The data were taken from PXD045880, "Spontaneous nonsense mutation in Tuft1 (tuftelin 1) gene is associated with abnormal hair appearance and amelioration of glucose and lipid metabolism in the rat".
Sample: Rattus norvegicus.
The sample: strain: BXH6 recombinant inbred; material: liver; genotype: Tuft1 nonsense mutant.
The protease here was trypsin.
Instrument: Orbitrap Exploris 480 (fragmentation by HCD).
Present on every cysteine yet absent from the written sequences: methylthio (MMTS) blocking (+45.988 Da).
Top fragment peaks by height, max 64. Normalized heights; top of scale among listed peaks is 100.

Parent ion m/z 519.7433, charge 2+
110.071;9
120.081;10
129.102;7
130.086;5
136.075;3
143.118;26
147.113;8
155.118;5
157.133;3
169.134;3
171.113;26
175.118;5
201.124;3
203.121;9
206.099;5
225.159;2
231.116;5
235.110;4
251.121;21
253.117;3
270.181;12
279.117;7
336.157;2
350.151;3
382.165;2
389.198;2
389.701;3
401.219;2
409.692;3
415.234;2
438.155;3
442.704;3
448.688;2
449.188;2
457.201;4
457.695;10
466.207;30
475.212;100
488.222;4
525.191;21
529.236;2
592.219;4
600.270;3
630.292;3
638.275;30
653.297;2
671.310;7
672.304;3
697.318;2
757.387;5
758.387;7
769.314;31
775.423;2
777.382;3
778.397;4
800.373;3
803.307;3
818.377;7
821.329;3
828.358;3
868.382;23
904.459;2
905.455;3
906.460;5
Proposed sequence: AVVMISCNR
Certainty: probable
Modified residues: only the fixed ones
Molecular formula: C41H75N13O12S3
Theoretical neutral mass: 1037.4820 Da
Error: -9.6 ppm
Matched intensity: 33%
Bond coverage: 6 of 8
Order taken from the database: A1-V2, C7-N8
What each peak is:
175.118  y(1)
438.155  y(3)
525.191  y(4)
638.275  y(5)
769.314  y(6)
868.382  y(7)
171.113  b(2)
270.181  b(3)
401.219  b(4)
143.118  a(2)